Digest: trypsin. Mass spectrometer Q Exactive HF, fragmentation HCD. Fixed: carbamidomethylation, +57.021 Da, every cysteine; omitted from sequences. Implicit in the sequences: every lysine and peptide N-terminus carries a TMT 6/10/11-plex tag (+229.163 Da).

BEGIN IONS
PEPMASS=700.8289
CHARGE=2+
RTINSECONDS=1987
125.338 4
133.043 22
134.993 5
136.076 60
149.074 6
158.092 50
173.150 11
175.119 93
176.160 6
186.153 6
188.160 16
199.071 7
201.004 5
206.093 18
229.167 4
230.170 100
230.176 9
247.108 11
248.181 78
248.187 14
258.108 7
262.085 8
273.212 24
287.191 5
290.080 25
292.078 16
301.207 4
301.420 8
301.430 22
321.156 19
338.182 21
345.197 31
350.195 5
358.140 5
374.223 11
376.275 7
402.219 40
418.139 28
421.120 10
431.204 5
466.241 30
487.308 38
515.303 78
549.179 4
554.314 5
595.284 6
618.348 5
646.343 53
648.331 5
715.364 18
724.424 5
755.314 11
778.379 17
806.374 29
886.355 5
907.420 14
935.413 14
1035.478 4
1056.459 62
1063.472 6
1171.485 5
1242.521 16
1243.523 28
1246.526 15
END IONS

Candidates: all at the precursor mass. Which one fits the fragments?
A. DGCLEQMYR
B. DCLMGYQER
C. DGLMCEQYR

C

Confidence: very strong, 99%
Annotation:
175.119,y1
338.182,y2
466.241,y3
595.284,y4
755.314,y5
886.355,y6
1056.459,y8
345.197,b1
402.219,b2
515.303,b3
646.343,b4
806.374,b5
935.413,b6
1063.472,b7
158.092,y1-NH3
321.156,y2-NH3
374.223,a2
487.308,a3
618.348,a4
778.379,a5
907.420,a6
1035.478,a7
258.108,internal EQ
262.085,internal CE-CO
290.080,internal CE
292.078,internal MC
418.139,internal CEQ
421.120,internal MCE
549.179,internal MCEQ
133.043,Imm-C(cam)
136.076,Imm-Y
230.170,tag ion